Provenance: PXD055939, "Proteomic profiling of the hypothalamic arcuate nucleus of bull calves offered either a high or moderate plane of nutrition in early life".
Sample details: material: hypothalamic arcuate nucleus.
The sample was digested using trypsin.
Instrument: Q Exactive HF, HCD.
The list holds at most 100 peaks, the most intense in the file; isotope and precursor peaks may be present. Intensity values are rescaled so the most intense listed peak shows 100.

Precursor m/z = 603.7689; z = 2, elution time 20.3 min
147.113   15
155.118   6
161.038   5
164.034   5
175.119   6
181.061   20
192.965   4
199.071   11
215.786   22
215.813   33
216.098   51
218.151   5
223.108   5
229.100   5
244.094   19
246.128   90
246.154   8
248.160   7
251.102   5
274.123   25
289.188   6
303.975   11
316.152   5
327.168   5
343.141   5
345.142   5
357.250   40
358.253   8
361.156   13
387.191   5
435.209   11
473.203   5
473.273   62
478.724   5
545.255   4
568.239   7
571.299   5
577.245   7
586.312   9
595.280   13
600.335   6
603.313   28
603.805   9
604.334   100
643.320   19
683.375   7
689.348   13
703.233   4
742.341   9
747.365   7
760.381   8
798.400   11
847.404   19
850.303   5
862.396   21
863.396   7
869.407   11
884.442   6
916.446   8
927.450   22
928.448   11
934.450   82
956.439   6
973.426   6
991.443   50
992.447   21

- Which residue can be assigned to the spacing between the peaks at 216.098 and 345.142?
  Gap of 129.044 observed, consistent with residue mass 129.043 for glutamate (E).

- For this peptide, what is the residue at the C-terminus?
  Lysine (K).

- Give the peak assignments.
  y1: 147.113
y3: 357.250
y5: 600.335
y6: 747.365
y7: 862.396
y8: 991.443
b2: 216.098
b3: 345.142
y6-CH4SO: 683.375
y7-CH4SO: 798.400
y8-H2O: 973.426
b2-NH3: 199.071
b6-H2O: 703.233
y3 13C: 358.253
y7 13C: 863.396
y8 13C: 992.447

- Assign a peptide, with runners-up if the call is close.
  SQEDM(ox)NEPLK [0.99]
Likely also present: C(cam)LSSATDPQTK [z=2] - y2 248.160, b2 274.123, b3 361.156, y4 473.273, y6 689.348, y7 760.381, y9 934.450